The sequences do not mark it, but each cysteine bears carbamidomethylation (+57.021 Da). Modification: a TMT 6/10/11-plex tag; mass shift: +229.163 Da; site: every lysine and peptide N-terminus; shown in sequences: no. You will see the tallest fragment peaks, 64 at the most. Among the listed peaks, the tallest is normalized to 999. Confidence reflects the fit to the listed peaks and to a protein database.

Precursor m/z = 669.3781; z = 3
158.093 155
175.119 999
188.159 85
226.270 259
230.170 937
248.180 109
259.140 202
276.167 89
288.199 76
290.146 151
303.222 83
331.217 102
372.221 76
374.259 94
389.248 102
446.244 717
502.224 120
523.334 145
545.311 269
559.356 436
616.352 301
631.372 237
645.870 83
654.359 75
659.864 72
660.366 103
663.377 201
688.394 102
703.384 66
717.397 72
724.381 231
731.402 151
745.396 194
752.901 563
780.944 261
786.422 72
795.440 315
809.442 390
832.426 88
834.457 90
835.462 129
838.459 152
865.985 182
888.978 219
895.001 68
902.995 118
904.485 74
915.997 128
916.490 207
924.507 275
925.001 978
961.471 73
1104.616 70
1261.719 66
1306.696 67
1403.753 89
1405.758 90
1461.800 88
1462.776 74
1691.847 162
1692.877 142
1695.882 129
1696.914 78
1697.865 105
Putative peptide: TDVAESEKEGLLTR 99%
Mods: only the fixed ones
Molecular formula: C80[13C]8H150N20[15N]2O30
Calculated monoisotopic mass: 2005.1097 Da
Precursor error: +1.4 ppm
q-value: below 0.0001
Precursor neutral mass: 2005.112 Da
Peak identities:
158.093: y1-NH3
175.119: y1
230.170: cleaved tag
259.140: y2-NH3
276.167: y2
303.222: a1
331.217: b1
372.221: y3-NH3
389.248: y3
446.244: b2
523.334: y7++
545.311: b3
559.356: y5
616.352: b4
631.372: y9++
659.864: b8++
660.366: b8++ isotope
663.377: prec-H2O+++
688.394: y6
703.384: int ESEK
717.397: a5
724.381: b9++
731.402: y11++
745.396: b5
752.901: b10++
780.944: y12++
809.442: b11++
832.426: b6
838.459: y13++
865.985: b12++
916.490: b13++
961.471: b7
1261.719: y9
1461.800: y11

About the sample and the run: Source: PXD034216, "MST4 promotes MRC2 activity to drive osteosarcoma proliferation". Sample organism: Homo sapiens. Experimental condition: strain: SaOS-2; material: osteosarcoma cells; tmt mix: MST4 overexpression and empty vector control, three replicates each. Proteins were subjected to digestion with trypsin. Tandem mass spectra were obtained on Orbitrap Fusion by means of HCD fragmentation.